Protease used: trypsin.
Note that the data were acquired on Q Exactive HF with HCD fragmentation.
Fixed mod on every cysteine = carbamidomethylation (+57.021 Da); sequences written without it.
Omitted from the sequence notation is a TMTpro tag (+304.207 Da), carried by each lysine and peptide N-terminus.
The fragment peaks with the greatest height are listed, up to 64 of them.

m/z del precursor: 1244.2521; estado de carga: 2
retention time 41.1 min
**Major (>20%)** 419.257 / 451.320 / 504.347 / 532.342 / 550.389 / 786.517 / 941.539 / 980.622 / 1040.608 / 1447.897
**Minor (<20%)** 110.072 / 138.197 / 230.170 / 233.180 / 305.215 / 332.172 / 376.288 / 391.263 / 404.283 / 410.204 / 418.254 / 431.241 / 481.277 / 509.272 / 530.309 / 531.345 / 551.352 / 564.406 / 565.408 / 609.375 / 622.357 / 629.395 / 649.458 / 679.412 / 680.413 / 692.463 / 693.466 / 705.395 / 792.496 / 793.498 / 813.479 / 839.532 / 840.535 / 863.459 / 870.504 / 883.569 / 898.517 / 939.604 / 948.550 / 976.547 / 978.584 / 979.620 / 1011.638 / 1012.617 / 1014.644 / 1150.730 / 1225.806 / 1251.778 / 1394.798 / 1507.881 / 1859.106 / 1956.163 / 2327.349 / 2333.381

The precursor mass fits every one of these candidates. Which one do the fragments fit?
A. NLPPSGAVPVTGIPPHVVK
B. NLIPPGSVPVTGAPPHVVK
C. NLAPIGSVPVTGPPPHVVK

A - NLPPSGAVPVTGIPPHVVK.

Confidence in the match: firm
Fragment ions: 110.072 -> H immonium, 305.215 -> whole tag, 332.172 -> internal PPH, 391.263 -> a1, 410.204 -> internal PPSGA, 419.257 -> b1, 431.241 -> internal PPHV, 451.320 -> y1, 504.347 -> a2, 509.272 -> internal PPSGAV, 530.309 -> internal PPHVV, 532.342 -> b2, 550.389 -> y2, 629.395 -> b3, 649.458 -> y3, 786.517 -> y4, 813.479 -> b5, 870.504 -> b6, 883.569 -> y5, 941.539 -> b7, 978.584 -> y17^2+, 980.622 -> y6, 1012.617 -> a8, 1040.608 -> b8, 1150.730 -> y8, 1251.778 -> y9, 1394.798 -> b12, 1447.897 -> y11, 1507.881 -> b13, 1859.106 -> y16, 1956.163 -> y17